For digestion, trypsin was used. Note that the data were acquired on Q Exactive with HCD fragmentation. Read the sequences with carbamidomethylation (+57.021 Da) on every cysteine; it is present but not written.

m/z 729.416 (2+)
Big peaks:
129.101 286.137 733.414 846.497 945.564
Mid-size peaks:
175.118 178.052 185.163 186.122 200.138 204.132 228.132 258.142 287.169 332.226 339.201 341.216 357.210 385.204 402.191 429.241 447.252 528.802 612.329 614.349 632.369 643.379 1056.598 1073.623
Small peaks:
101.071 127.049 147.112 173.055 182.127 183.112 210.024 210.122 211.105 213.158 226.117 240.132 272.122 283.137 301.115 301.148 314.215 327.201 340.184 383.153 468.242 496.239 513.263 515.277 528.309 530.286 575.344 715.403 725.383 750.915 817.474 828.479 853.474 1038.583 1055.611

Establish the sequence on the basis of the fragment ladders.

Since the precursor at m/z 729.416 has charge 2+, its neutral mass is 1456.817 Da.

y series, read from the C-terminus, beginning at water plus a proton (19.018):
y1 147.112: +128.094 = K
y2 204.132: +57.020 = G
y3 332.226: +128.094 = K
y4 447.252: +115.026 = D
y5 575.344: +128.092 = K
y6 632.369: +57.025 = G
y7 733.414: +101.045 = T
y8 846.497: +113.083 = L/I
y9 945.564: +99.067 = V
y10 1073.623: +128.059 = Q
Remaining mass between the last y ion and MH+: 384.20 = a gap of unknown composition

b series, reading in from the N-terminus, initial value a proton (1.007):
b2 173.055: +172.048 = possibly D + G (order not shown)
b3 286.137: +113.082 = L/I
b4 385.204: +99.067 = V
b5 513.263: +128.059 = Q
b6 612.329: +99.066 = V

What the steps support is <172.048>LVQVLTGKDKGK; they leave the rest open. L = Leu or Ile.

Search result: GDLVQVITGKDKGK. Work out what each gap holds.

GD accounts for the 172.048 gap (calc. 172.048).
Its calculated mass is 1456.825 Da, and the precursor gives 1456.817.

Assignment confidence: 99%
Labelled peaks: immonium Q = 101.071, y1-H2O = 129.101, y1 = 147.112, b2 = 173.055, internal LV-CO = 185.163, y2-H2O = 186.122, internal VQ-CO = 200.138, y2 = 204.132, internal LV = 213.158, internal VQ = 228.132, a3 = 258.142, b3 = 286.137, internal TGK = 287.169, internal GKD = 301.148, y3-H2O = 314.215, internal VQV = 327.201, y3 = 332.226, internal LVQ = 341.216, a4 = 357.210, b4 = 385.204, y4-H2O = 429.241, y4 = 447.252, b5-NH3 = 496.239, b5 = 513.263, y10-H2O++ = 528.309, y10-NH3++ = 528.802, y5 = 575.344, b6 = 612.329, y6 = 632.369, y7-H2O = 715.403, y7 = 733.414, y8-H2O = 828.479, y8 = 846.497, y9 = 945.564, y10-H2O = 1055.611, y10-NH3 = 1056.598, y10 = 1073.623